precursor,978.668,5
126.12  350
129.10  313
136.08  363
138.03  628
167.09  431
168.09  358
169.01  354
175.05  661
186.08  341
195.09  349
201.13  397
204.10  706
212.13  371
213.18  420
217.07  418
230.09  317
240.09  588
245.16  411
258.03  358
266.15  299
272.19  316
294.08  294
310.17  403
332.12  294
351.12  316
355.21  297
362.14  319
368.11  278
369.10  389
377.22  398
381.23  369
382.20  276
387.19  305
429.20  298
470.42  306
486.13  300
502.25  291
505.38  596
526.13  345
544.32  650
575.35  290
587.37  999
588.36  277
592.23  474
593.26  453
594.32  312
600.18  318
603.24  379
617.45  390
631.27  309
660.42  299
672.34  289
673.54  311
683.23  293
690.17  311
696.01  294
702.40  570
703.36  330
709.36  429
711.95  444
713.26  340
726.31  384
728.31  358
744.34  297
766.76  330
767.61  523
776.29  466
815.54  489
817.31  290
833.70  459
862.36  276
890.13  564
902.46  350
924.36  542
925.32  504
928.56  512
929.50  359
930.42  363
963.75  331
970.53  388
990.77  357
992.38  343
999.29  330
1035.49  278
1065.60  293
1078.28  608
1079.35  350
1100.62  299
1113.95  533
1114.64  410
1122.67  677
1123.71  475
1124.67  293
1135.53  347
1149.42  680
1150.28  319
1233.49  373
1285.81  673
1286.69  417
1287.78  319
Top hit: KT(ph)PPVSPDSEDIASSLDEQQQEMAASAAFIDQHYGHLIDTVLVR
Match confidence: 60%
Other possibilities: KTPPVS(ph)PDSEDIASSLDEQQQEMAASAAFIDQHYGHLIDTVLVR - 40%
The doubt is over which residue is modified.
From protein: MAGUK p55 subfamily member 3 (Mpp3, O88910)
Position in protein: 512-555
Protein's organism: Mus musculus
Observed mass: 4888.304 Da
Interpreted peaks under the best match: y1 at 175.05, y3 at 387.19, y5 at 587.37, y6 at 702.40, y7 at 815.54, y8 at 928.56, y9 at 1065.60, y10 at 1122.67, y11 at 1285.81, b2 at 310.17, b5 at 603.24, b8 at 902.46, b11 at 1233.49, b11(2+) at 617.45, b13(2+) at 709.36, b2-H3PO4 at 212.13, b6-H2O at 672.34, b11-H3PO4 at 1135.53, b13-H3PO4(2+) at 660.42, a5 at 575.35, b3(2+) or b4-H3PO4(2+) at 204.10, imm Y at 136.08, y5+i at 588.36, y6+i at 703.36, y8+i at 929.50, y10+i at 1123.71, y11+i at 1286.69

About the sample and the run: The sample derives from Mus musculus. Tandem mass spectra were obtained on Orbitrap Fusion Lumos. Fragment tolerance: 0.5 m/z.